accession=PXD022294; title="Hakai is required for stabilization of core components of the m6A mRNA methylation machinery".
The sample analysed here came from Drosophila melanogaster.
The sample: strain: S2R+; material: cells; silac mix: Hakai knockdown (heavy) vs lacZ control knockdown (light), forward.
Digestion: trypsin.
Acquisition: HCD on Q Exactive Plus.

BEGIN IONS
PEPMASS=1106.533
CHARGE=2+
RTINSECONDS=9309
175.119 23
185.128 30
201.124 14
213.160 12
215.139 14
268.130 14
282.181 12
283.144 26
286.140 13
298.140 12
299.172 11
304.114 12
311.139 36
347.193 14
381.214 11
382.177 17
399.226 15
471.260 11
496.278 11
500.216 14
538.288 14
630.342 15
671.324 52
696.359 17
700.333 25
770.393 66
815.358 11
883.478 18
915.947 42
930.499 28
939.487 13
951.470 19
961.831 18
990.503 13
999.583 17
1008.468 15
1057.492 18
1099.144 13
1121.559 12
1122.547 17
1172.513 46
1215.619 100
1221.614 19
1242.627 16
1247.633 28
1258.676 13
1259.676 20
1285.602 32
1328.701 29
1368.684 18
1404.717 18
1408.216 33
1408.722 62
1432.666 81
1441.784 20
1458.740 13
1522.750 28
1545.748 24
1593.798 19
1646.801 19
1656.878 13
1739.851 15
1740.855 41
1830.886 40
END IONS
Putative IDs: {"FYAPSTIFIDEIDSLC[Nethylmaleimide]SR[Label:13C(6)15N(4)]": 0.99}
Formula: C94[13C]6H148N18[15N]4O32S; Calculated mass: 2211.0433 Da; Intensity explained: 34%; Cleavages seen: 12 of 17; Neutral mass: 2211.051 Da; Order not fixed by the main ion series: F1-Y2, P4-S5, E11-I12, S14-L15, C16-S17
What each peak is: 1432.666 is y11+, 1172.513 is y9+, 915.947 is y15++, 1830.886 is y15+, 311.139 is b2+, 1285.602 is y10+, 185.128 is y1+, 283.144 is a2+, 700.333 is y5+, 1545.748 is y12+, 1646.801 is y13+, 951.470 is y16++, 1057.492 is y8+, 382.177 is b3+, 399.226 is internal PSTI, 500.216 is y3+, 268.130 is internal PST-H2O, 286.140 is internal PST, 815.358 is y6+